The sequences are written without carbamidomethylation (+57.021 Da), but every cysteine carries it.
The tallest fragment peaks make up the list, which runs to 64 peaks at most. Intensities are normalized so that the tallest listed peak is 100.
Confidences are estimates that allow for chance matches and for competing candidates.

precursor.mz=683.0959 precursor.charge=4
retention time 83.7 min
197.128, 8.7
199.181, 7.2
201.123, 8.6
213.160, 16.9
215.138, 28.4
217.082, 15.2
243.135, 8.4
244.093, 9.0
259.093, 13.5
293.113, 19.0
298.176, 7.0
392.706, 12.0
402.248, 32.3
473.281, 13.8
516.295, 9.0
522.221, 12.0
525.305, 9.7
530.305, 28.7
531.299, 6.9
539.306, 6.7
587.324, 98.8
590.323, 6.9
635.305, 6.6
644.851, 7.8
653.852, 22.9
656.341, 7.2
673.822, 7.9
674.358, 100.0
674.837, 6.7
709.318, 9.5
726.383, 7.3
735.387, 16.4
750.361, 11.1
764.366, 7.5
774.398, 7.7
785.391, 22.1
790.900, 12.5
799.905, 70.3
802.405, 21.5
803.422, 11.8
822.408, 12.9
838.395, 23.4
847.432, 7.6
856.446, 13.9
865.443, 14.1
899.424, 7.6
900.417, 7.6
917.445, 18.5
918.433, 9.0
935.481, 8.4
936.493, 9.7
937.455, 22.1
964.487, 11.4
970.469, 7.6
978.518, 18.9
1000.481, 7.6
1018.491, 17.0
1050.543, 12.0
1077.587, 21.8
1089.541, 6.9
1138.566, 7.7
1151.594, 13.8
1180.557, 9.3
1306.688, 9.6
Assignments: IT-H2O internal 197.128, VT internal 201.123, LV internal 213.160, IT internal 215.138, TD internal 217.082, EI internal 243.135, DQ internal 244.093, b2 259.093, YE internal 293.113, y9-H2O 2+ 392.706, y4 402.248, y5 473.281, y6 530.305, b9 2+ 539.306, y7 587.324, b12-H2O 2+ 644.851, b12 2+ 653.852, y8-H2O 656.341, y8 674.358, b13-H2O 2+ 726.383, b13 2+ 735.387, y9-NH3 785.391, b14-H2O 2+ 790.900, b14 2+ 799.905, y9 802.405, b7-H2O 847.432, b15 2+ 856.446, b7 865.443, y10-H2O 899.424, y10-NH3 900.417, y10 917.445, b17 2+ 964.487, b8 978.518, y11-H2O 1000.481, y11 1018.491, b9 1077.587, b12 1306.688
Sequence: EEIHKDLLVTGAYEITDQSGGAGGLR
ID confidence: confident, 99%
Monoisotopic mass: 2728.3668 Da
Intensity explained: 74%
Bonds covered: 15 of 25
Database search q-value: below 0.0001
From protein: Transmembrane emp24 domain-containing protein 10 isoform X2 (Tmed10, A0A8C2LUK4)
Location: 46-71
Protein's organism: Cricetulus griseus
Precursor neutral mass: 2728.354 Da

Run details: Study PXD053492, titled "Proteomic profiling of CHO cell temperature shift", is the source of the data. Biological source: Cricetulus griseus. Enzyme: trypsin. Acquired on Orbitrap Eclipse with HCD.